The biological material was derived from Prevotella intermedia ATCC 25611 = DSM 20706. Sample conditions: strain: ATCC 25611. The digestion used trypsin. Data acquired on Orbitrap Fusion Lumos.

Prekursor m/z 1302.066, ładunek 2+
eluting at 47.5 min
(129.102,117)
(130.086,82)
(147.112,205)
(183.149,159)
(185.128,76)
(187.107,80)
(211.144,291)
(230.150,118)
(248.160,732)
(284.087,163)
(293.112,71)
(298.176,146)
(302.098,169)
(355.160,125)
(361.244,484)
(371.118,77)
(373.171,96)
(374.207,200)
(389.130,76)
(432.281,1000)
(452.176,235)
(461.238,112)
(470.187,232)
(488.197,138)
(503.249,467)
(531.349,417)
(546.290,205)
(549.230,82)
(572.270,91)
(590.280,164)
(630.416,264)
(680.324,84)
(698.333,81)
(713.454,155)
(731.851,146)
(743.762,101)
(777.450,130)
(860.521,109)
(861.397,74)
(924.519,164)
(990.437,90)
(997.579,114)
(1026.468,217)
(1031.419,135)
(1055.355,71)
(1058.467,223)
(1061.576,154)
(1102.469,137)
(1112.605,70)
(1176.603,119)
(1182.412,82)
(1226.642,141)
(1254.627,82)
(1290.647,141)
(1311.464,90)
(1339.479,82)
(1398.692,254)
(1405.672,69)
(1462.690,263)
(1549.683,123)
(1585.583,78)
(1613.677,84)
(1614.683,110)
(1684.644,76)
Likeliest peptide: EGDVSPLYEC[+47.9847]GDNDHFM[+15.9949]VVALTK (0.85) or EGDSVPLYEC[+47.9847]GDNDHFM[+15.9949]VVALTK (0.05)
The peaks leave doubt about the order of one residue pair.
Calculated mass: 2602.1203 Da | Matched intensity: 81% | Bonds covered: 18 of 22 | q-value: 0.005 | Precursor neutral mass: 2602.117 Da | Order not shown by the fragments: E1-D3, V4-S5, P6-L7
Peak identities (top candidate):
- 129.10: y1-H2O
- 130.09: y1-NH3
- 147.11: y1
- 183.15: internal-PL-CO
- 185.13: internal-AL
- 187.11: internal-VS
- 211.14: internal-PL
- 230.15: y2-H2O
- 248.16: y2
- 284.09: b3-H2O
- 293.11: internal-YE
- 298.18: internal-SPL
- 302.10: b3
- 361.24: y3
- 374.21: internal-PLY
- 432.28: y4
- 461.24: internal-SPLY
- 470.19: b5-H2O
- 488.20: b5
- 503.25: internal-PLYE
- 531.35: y5
- 630.42: y6
- 680.32: b7-H2O
- 698.33: b7
- 713.45: y7-CH4SO
- 731.85: y13++
- 777.45: y7
- 860.52: y8-CH4SO
- 861.40: b8
- 924.52: y8
- 990.44: b9
- 997.58: y9-CH4SO
- 1026.47: y18-CH4SO++
- 1058.47: y18++
- 1061.58: y9
- 1112.61: y10-CH4SO
- 1176.60: y10
- 1226.64: y11-CH4SO
- 1290.65: y11
- 1398.69: y13-CH4SO
- 1405.67: y12
- 1462.69: y13
- 1549.68: y14-CH4SO
- 1613.68: y14
- 1614.68: y14 iso1